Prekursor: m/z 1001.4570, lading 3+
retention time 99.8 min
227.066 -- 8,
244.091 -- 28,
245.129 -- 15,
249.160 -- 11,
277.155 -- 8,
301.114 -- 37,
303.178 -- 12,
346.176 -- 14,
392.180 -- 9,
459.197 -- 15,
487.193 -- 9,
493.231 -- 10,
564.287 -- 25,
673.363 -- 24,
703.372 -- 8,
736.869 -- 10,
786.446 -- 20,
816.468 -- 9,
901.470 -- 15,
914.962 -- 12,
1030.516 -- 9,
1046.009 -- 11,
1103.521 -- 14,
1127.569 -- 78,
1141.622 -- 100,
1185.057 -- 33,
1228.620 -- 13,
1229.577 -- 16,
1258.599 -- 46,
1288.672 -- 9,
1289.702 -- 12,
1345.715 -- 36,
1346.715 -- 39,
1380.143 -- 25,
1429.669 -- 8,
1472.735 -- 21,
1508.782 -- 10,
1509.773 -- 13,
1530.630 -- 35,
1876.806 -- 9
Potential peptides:
#1 DQGWFYDFDRAEPFTPEDLGAIEQR (99%)
Elemental formula: C136H188N34O44
Cleavages seen: 15 of 24
Organism: Paracoccus denitrificans
Order not shown by the fragments: D1-Q2, F8-D9, R10-E12, P13-F14, G20-E23, Q24-R25
Fragment ions: y2 = 303.178 | y6 = 673.363 | y7 = 786.446 | y8 = 901.470 | y9 = 1030.516 | y10 = 1127.569 | y10++ = 564.287 | y11 = 1228.620 | y13 = 1472.735 | y13++ = 736.869 | y16++ = 914.962 | y18++ = 1046.009 | y19++ = 1103.521 | y20++ = 1185.057 | y21++ = 1258.599 | y23++ = 1380.143 | b2 = 244.091 | b3 = 301.114 | b4 = 487.193 | b12 = 1530.630 | b2-NH3 = 227.066 | a4 = 459.197 | internal-PF = 245.129 | internal-PFT = 346.176
Likely interfering peptide: LYDTYGFPLDLTQDALR, charge 2, m/z 1001.00; its peaks: b2 = 277.155 | b3 = 392.180 | b4 = 493.231 | y6 = 703.372 | y10 = 1141.622 | y12 = 1345.715 | y13 = 1508.782

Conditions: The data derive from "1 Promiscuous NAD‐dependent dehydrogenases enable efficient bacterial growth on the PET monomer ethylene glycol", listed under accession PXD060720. Sample origin: Paracoccus denitrificans SD1. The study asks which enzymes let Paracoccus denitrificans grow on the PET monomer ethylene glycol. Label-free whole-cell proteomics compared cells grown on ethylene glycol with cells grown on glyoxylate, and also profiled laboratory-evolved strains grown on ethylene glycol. The sample: material: cells. Digestion was done with trypsin. Tandem mass spectra were obtained on Orbitrap Exploris 480 by means of HCD fragmentation.